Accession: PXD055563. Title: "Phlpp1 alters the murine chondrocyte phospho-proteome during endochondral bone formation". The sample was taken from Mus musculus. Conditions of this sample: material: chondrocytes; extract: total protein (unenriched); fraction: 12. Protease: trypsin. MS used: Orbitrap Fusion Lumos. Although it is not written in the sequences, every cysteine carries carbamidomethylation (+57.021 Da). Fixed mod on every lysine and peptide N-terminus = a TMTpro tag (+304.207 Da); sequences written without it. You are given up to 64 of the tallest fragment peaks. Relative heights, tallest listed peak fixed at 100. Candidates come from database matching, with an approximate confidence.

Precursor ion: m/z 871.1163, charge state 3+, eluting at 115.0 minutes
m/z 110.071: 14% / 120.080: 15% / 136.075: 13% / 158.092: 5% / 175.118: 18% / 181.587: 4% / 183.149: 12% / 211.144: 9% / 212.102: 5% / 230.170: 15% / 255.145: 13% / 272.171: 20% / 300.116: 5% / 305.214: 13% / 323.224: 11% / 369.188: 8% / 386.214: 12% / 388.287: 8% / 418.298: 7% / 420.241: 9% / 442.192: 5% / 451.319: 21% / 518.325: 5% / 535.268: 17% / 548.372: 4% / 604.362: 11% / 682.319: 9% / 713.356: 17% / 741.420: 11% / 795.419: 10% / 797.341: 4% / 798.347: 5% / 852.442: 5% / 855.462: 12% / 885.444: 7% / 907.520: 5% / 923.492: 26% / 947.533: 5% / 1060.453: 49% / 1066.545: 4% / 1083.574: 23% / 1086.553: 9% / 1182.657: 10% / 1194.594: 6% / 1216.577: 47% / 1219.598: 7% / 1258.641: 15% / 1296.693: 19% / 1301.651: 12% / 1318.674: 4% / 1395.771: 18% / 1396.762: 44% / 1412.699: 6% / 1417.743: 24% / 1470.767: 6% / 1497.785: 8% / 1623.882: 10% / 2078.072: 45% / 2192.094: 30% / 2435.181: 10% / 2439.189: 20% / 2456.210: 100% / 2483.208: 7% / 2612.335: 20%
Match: DDFLGQVDVPLYPLPTENPR plus a sodium ion in place of a proton (+21.982 Da), site not determined
Estimated probability: 90%
Alternatives: none in contention
Source protein: E3 ubiquitin-protein ligase NEDD4 (Nedd4, P46935); Position in protein: 159-178; Taxon: Mus musculus; Neutral mass: 2610.327 Da
Peak labels: {"175.118": "y(1)", "272.171": "y(2)", "386.214": "y(3)", "713.356": "y(6)", "923.492": "y(8)", "1086.553": "y(9)", "1296.693": "y(11)", "1395.771": "y(12)", "2192.094": "y(19)", "420.241": "b(1)", "535.268": "b(2)", "795.419": "b(4)", "852.442": "b(5)", "1216.577": "b(8)", "1412.699": "b(10)", "158.092": "y(1)-NH3", "255.145": "y(2)-NH3", "369.188": "y(3)-NH3", "442.192": "internal PTEN", "120.080": "Imm-F", "136.075": "Imm-Y", "305.214": "whole tag"}